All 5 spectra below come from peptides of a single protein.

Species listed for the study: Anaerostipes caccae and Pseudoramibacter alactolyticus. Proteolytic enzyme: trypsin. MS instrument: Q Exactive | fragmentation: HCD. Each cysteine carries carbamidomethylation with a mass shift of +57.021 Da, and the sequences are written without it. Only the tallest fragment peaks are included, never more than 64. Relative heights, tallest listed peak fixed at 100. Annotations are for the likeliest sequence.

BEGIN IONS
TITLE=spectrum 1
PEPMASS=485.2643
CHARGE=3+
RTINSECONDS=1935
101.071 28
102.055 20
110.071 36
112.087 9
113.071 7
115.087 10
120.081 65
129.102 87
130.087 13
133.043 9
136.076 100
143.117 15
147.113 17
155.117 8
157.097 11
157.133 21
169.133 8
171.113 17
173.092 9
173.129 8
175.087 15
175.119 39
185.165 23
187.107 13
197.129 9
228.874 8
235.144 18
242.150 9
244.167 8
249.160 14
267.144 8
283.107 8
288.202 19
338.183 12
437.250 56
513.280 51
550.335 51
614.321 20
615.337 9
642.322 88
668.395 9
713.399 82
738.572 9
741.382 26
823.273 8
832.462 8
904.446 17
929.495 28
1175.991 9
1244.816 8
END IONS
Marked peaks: 175.119: y1 +R; 338.183: y2 +Y; 437.250: y3 +V; 550.335: y4 +I; 713.399: y5 +Y; 513.280: b5; 642.322: b6 +E; 904.446: b8 +VY; 143.117: int. LG-CO; 171.113: int. LG; 242.150: int. LGA; 102.055: immonium E; 112.087: immonium R-NH3; 136.076: immonium Y
Sequences that fit: {"RLGADEVYIVYR": "99%"}

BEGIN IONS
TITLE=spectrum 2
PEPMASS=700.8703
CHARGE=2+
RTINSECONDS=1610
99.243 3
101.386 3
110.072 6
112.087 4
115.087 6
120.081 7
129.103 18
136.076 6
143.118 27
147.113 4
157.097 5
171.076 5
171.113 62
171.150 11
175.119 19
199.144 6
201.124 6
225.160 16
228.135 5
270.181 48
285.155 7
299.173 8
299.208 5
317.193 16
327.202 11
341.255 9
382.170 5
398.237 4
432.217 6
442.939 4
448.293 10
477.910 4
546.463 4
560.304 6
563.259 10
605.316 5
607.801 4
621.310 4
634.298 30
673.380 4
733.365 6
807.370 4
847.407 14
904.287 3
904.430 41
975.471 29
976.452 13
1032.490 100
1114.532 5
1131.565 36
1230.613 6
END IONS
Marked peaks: 175.119: y1 +R; 317.193: y3 +AA; 432.217: y4 +D; 563.259: y5 +M; 634.298: y6 +A; 733.365: y7 +V; 847.407: y8 +N; 904.430: y9 +G; 975.471: y10 +A; 1032.490: y11 +G; 1131.565: y12 +V; 1230.613: y13 +V; 171.113: b2 +VA; 270.181: b3 +V; 1114.532: y12-NH3; 143.118: a2; 129.103: int. VG-CO; 157.097: int. VG; 171.150: int. VV-CO; 199.144: int. VV; 228.135: int. VGA; 285.155: int. NVA; 327.202: int. AVVG; 112.087: immonium R-NH3
Sequences that fit: {"VAVVGAGNVAMDAAR": "99%"}

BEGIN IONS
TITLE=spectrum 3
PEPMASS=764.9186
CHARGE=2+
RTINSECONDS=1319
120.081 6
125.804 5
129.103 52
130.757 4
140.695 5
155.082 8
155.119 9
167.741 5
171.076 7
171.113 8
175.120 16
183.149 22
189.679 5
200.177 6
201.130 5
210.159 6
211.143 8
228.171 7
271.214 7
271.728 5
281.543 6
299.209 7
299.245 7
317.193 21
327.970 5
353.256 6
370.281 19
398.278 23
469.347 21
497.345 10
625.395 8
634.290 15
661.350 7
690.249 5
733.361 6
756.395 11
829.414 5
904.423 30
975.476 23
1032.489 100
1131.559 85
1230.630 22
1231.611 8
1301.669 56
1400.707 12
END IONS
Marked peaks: 175.120: y1 +R; 317.193: y3 +AA; 634.290: y6 +AMD; 733.361: y7 +V; 904.423: y9 +GN; 975.476: y10 +A; 1032.489: y11 +G; 1131.559: y12 +V; 1230.630: y13 +V; 1301.669: y14 +A; 1400.707: y15 +V; 228.171: b2 +KV; 299.209: b3 +A; 398.278: b4 +V; 497.345: b5 +V; 625.395: b7 +GA; 829.414: y8-H2O; 210.159: b2-H2O; 211.143: b2-NH3; 200.177: a2; 271.214: a3; 370.281: a4; 469.347: a5; 756.395: precursor-NH3^2+; 171.113: int. VA
Sequences that fit: {"KVAVVGAGNVAMDAAR": "99%"}

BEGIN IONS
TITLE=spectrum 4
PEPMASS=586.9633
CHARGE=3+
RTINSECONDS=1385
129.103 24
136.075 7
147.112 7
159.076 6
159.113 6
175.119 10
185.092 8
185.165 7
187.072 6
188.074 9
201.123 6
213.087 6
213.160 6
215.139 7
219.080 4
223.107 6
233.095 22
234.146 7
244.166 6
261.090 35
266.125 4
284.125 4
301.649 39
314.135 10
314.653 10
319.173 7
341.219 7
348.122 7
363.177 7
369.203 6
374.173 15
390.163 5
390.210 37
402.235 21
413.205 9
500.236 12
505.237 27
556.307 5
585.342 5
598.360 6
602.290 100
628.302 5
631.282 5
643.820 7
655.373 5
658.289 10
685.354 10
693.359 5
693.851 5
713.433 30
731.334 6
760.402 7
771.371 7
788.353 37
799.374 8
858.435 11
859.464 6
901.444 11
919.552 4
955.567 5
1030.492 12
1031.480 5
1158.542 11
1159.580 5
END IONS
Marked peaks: 175.119: y1 +R; 319.173: y3 +SG; 390.210: y4 +A; 505.237: y5 +D; 602.290: y6 +P; 301.649: y6^2+; 731.334: y7 +E; 788.353: y8 +G; 901.444: y9 +L; 1158.542: y11 +QE; 643.820: y12^2+ +K; 693.359: y13^2+ +V; 261.090: b2 +ME; 374.173: b3 +I; 858.435: b7; 233.095: a2; 159.076: int. AS; 185.092: int. PD-CO; 185.165: int. IV-CO; 187.072: int. GE; 213.087: int. PD; 213.160: int. IV; 284.125: int. GEP
Sequences that fit: {"MEIVKQELGEPDASGR": "99%"}

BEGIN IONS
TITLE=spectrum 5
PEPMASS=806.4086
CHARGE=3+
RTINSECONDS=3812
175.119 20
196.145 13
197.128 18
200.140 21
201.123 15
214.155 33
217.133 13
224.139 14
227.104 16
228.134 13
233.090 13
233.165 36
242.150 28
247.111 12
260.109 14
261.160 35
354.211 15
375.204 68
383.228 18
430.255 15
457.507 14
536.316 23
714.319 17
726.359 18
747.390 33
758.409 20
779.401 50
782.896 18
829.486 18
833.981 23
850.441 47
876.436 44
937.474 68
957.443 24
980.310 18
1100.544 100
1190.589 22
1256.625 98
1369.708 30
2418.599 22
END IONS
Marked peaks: 175.119: y1 +R; 536.316: y4 +FLT; 779.401: y6 +NE; 850.441: y7 +A; 937.474: y8 +S; 1100.544: y9 +Y; 1256.625: y11 +GV; 1369.708: y12 +L; 261.160: b2 +FL; 375.204: b3 +N; 233.165: a2; 200.140: int. LN-CO; 228.134: int. LN
Sequences that fit: {"FLNIPGENYLGVYSANEFLTR": "99%"}

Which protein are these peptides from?
Glutamate synthase (NADPH), homotetrameric (gltA, B0MGB5, Anaerostipes caccae).

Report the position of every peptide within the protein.
FLNIPGENYLGVYSANEFLTR (241-261), KVAVVGAGNVAMDAAR (282-297), VAVVGAGNVAMDAAR (283-297), RLGADEVYIVYR (301-312), MEIVKQELGEPDASGR (355-370).

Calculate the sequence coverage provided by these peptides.
65 of 462 residues covered (14%).